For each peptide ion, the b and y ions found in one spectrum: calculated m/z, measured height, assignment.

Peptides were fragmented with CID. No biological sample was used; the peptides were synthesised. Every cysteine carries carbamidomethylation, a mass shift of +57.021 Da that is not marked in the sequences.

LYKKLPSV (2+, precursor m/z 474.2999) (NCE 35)
205.118 6 y(2)
267.176 2 b(4)^2
272.179 5 y(5)^2
277.155 15 b(2)
302.171 25 y(3)
336.226 15 y(6)^2
372.244 5 b(6)^2
405.250 3 b(3)
415.255 20 y(4)
415.760 32 b(7)^2
417.758 72 y(7)^2
533.345 8 b(4)
543.350 34 y(5)
646.429 23 b(5)
671.445 100 y(6)
743.481 3 b(6)
830.513 4 b(7)
834.508 10 y(7)

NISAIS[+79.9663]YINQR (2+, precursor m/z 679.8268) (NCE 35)
228.134 32 b(2)
303.178 16 y(2)
315.166 6 b(3)
347.188 1 y(5)^2
386.203 17 b(4)
417.220 100 y(3)
430.687 3 y(6)^2
487.229 8 y(7)^2
499.287 32 b(5)
522.747 7 y(8)^2
530.305 27 y(4)
566.263 76 y(9)^2
622.805 53 y(10)^2
666.286 4 b(6)
693.368 23 y(5)
829.349 4 b(7)
860.366 93 y(6)
942.433 24 b(8)
973.450 30 y(7)
1044.487 23 y(8)
1056.476 7 b(9)
1131.519 89 y(9)
1184.535 7 b(10)

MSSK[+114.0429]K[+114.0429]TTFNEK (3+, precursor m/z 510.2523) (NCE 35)
219.080 7 b(2)
276.155 1 y(2)
319.661 1 y(5)^2
370.185 1 y(6)^2
390.198 4 y(3)
395.697 13 b(5)^2
446.221 7 b(6)^2
491.254 36 y(7)^2
496.745 11 b(7)^2
537.267 18 y(4)
548.250 4 b(4)
570.279 2 b(8)^2
612.323 4 y(8)^2
627.301 2 b(9)^2
638.314 22 y(5)
655.839 56 y(9)^2
691.822 5 b(10)^2
699.355 100 y(10)^2
739.362 20 y(6)
790.388 1 b(5)

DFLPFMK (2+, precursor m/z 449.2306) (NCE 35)
147.113 2 y(1)
263.103 38 b(2)
278.153 1 y(2)
376.187 25 b(3)
391.717 2 y(6)^2
425.222 2 y(3)
522.274 100 y(4)
635.359 79 y(5)
751.348 7 b(6)

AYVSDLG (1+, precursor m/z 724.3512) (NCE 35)
235.108 2 b(2)
334.176 4 b(3)
391.182 4 y(4)
421.208 2 b(4)
490.251 7 y(5)
536.235 16 b(5)
649.319 100 b(6)

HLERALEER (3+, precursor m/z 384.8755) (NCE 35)
175.119 18 y(1)
251.150 24 b(2)
268.651 10 b(4)^2
304.162 33 y(2)
360.711 11 b(6)^2
387.217 2 y(6)^2
425.233 25 b(7)^2
433.204 9 y(3)
451.738 82 y(7)^2
489.754 40 b(8)^2
508.280 100 y(8)^2
546.288 4 y(4)
617.325 5 y(5)
720.415 1 b(6)

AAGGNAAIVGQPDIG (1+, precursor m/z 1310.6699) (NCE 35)
401.203 3 y(4)
442.204 2 b(6)
513.242 1 b(7)
626.326 9 b(8)
685.352 14 y(7)
725.394 29 b(9)
782.416 6 b(10)
798.436 11 y(8)
869.473 4 y(9)
910.474 100 b(11)
940.510 1 y(10)
1007.527 3 b(12)
1111.574 1 y(12)
1122.554 7 b(13)
1168.596 8 y(13)
1235.638 68 b(14)

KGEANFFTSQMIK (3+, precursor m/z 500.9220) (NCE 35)
147.113 6 y(1)
260.197 11 y(2)
303.668 3 y(5)^2
315.166 4 b(3)
324.161 9 b(6)^2
354.191 37 y(6)^2
386.203 5 b(4)
391.237 7 y(3)
397.695 37 b(7)^2
427.726 37 y(7)^2
448.219 42 b(8)^2
491.735 49 b(9)^2
500.246 2 b(5)
501.260 2 y(8)^2
519.296 14 y(4)
555.764 5 b(10)^2
558.281 2 y(9)^2
606.328 32 y(5)
621.285 24 b(11)^2
647.315 45 b(6)
658.321 27 y(11)^2
677.827 100 b(12)^2
686.832 6 y(12)^2
707.376 48 y(6)
794.383 16 b(7)
854.444 10 y(7)
895.431 2 b(8)

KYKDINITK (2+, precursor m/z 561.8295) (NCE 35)
248.160 20 y(2)
292.166 24 b(2)
361.245 6 y(3)
416.250 6 y(7)^2
420.261 13 b(3)
438.253 4 b(7)^2
475.287 30 y(4)
488.777 11 b(8)^2
497.782 56 y(8)^2
535.287 20 b(4)
588.372 46 y(5)
648.372 6 b(5)
703.398 50 y(6)
762.414 6 b(6)
831.493 74 y(7)
875.499 33 b(7)
976.546 35 b(8)
994.557 100 y(8)

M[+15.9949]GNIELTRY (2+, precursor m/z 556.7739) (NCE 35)
182.081 16 y(1)
205.064 16 b(2)
319.107 23 b(3)
338.182 23 y(2)
341.182 2 y(5)^2
397.724 2 y(6)^2
432.191 36 b(4)
439.230 40 y(3)
454.745 6 y(7)^2
466.237 100 b(8)^2
483.256 2 y(8)^2
552.314 16 y(4)
561.234 3 b(5)
674.318 11 b(6)
681.357 81 y(5)
775.365 7 b(7)
794.441 34 y(6)
908.484 10 y(7)
931.467 12 b(8)
965.505 3 y(8)

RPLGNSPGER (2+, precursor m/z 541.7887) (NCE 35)
175.119 41 y(1)
254.161 12 b(2)
273.138 1 y(5)^2
304.162 4 y(2)
313.174 1 b(6)^2
330.159 2 y(6)^2
367.245 6 b(3)
390.212 1 b(8)^2
424.267 7 b(4)
454.733 7 b(9)^2
458.236 22 y(4)
463.738 25 y(9)^2
625.342 31 b(6)
659.311 7 y(6)
716.332 13 y(7)
722.394 5 b(7)
779.416 8 b(8)
829.416 19 y(8)
908.458 100 b(9)
926.469 81 y(9)

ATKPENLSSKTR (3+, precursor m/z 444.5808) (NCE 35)
173.092 3 b(2)
175.119 1 y(1)
246.150 2 y(4)^2
276.167 4 y(2)
289.666 6 y(5)^2
301.187 1 b(3)
346.208 3 y(6)^2
377.708 2 b(7)^2
398.240 1 b(4)
403.230 8 y(7)^2
404.262 4 y(3)
421.224 13 b(8)^2
491.294 15 y(4)
516.278 100 y(9)^2
527.282 2 b(5)
528.788 1 b(10)^2
578.326 18 y(5)
579.312 6 b(11)^2
580.325 43 y(10)^2
630.849 5 y(11)^2
641.325 8 b(6)
691.410 2 y(6)
754.409 2 b(7)
805.453 3 y(7)

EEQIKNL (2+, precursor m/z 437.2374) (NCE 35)
132.102 3 y(1)
246.145 10 y(2)
259.092 4 b(2)
308.195 7 y(5)^2
314.669 3 b(5)^2
371.690 4 b(6)^2
372.716 3 y(6)^2
374.240 100 y(3)
387.151 4 b(3)
487.324 20 y(4)
500.235 7 b(4)
615.382 12 y(5)
628.330 4 b(5)
742.373 6 b(6)
744.425 1 y(6)